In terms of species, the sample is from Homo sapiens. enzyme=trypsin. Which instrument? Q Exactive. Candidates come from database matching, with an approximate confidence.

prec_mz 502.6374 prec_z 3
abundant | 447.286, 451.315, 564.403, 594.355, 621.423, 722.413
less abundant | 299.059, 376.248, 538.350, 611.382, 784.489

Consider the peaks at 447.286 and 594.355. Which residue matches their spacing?
The difference is 147.069, which corresponds to phenylalanine (F), residue mass 147.068.

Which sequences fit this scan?
[+304.2071]-AAFQYGIK[+304.2071] (confident, 99%)

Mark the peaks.
376.25 b1, 447.29 b2, 451.32 y1, 564.40 y2, 594.36 b3, 621.42 y3, 722.41 b4, 784.49 y4

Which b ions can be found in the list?
b1, b2, b3 and b4.